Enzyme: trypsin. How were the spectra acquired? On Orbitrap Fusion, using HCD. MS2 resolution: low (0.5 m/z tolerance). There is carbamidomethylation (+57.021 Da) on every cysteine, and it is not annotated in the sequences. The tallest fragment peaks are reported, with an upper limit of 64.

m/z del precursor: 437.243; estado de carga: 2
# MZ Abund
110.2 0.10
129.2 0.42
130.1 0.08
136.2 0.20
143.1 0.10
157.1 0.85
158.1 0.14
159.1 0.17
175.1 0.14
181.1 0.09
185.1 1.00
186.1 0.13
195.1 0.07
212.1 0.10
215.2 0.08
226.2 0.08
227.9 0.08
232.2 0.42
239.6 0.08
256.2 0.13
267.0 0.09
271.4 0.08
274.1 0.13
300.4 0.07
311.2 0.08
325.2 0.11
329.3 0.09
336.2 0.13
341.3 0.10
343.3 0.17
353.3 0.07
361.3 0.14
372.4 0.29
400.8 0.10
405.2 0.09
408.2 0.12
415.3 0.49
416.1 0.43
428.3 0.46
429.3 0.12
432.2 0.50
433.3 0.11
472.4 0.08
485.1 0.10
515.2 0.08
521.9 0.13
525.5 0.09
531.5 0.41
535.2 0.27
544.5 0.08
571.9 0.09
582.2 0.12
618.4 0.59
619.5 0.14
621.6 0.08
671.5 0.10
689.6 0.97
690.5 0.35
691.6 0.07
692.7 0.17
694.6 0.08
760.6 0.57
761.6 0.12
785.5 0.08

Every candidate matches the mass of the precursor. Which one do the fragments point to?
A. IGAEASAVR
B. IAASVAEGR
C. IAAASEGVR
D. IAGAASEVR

B, which is IAASVAEGR. b and y ions matched to peaks: 4 for A, 11 for B, 7 for C and 5 for D.

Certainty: 99%
Peaks accounted for:
- 157.1: a2 or y1-H2O
- 175.1: y1
- 185.1: b2
- 215.2: y2-NH3
- 232.2: y2
- 256.2: b3
- 325.2: b4-H2O
- 343.3: b4
- 361.3: y3
- 428.3: parent-H2O²⁺
- 432.2: y4
- 433.3: y4+i
- 531.5: y5
- 618.4: y6
- 619.5: y6+i
- 671.5: y7-H2O or a8
- 689.6: y7
- 690.5: y7+i
- 760.6: y8
- 761.6: y8+i